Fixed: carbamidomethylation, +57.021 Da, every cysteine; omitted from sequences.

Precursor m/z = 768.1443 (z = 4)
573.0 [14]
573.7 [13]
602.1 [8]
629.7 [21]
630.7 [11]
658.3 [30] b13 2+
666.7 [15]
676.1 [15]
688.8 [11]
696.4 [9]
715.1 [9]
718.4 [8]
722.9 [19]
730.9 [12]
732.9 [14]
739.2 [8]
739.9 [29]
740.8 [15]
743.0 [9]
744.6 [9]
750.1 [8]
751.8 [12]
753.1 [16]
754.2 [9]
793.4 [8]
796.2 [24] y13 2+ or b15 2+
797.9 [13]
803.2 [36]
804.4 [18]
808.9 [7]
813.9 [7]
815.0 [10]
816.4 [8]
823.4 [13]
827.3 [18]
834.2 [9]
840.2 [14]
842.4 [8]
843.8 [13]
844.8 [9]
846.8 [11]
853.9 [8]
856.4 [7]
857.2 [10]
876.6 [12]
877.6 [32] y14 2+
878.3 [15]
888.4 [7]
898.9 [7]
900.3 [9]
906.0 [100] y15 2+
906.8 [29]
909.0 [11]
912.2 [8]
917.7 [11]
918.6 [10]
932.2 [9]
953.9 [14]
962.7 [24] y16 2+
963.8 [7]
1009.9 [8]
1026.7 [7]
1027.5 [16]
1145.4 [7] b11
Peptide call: N(+0.98)GSTLKETAIELGYLTAEQFDEWVKPK via the M+1 peak (0.45)
Precursor neutral mass: 3068.548 Da (M+1 peak)

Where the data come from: Digestion enzyme: trypsin. Frag. method: CID. Fragment m/z values are accurate only to about 0.5.